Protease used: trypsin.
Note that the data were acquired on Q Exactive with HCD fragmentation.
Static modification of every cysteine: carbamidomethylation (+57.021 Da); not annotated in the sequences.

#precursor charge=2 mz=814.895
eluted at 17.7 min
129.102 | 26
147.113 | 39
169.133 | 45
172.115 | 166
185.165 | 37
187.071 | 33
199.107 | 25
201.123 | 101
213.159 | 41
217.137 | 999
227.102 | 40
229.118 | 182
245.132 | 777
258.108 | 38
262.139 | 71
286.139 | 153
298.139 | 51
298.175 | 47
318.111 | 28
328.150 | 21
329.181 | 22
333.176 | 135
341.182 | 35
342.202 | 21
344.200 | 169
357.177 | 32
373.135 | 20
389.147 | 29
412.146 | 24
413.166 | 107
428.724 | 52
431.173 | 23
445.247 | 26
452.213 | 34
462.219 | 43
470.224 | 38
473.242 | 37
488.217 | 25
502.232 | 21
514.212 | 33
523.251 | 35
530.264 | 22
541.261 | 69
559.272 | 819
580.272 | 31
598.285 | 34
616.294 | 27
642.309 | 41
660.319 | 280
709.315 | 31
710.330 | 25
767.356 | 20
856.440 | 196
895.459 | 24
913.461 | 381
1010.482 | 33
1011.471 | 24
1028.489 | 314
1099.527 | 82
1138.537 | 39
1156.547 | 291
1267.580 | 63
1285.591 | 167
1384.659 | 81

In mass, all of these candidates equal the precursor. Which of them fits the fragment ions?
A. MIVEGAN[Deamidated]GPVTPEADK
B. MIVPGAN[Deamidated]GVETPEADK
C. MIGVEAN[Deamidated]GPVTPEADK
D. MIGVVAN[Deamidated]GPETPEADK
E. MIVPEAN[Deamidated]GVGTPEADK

A
The b and y ion matches total 18 for A, 10 for B, 14 for C, 8 for D and 10 for E.

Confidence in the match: 99%
Identified fragments: 129.102 y1-H2O, 147.113 y1, 185.165 internal IV-CO, 187.071 internal EG, 199.107 internal TP, 201.123 internal VT, 213.159 internal IV, 217.137 a2, 227.102 internal PE, 229.118 internal VE, 245.132 b2, 258.108 internal EGA, 262.139 y2, 286.139 internal VEG, 298.139 internal PEA, 298.175 internal PVT, 328.150 internal TPE, 333.176 y3, 342.202 internal IVE, 344.200 b3, 357.177 internal VEGA, 373.135 internal EGAN[Deamidated], 413.166 internal PEAD, 428.724 y8^2+, 445.247 a4, 462.219 y4, 473.242 b4, 530.264 b5, 541.261 y5-H2O, 559.272 y5, 642.309 y6-H2O, 660.319 y6, 856.440 y8, 895.459 y9-H2O, 913.461 y9, 1010.482 y10-H2O, 1011.471 y10-NH3, 1028.489 y10, 1099.527 y11, 1138.537 y12-H2O, 1156.547 y12, 1267.580 y13-H2O, 1285.591 y13, 1384.659 y14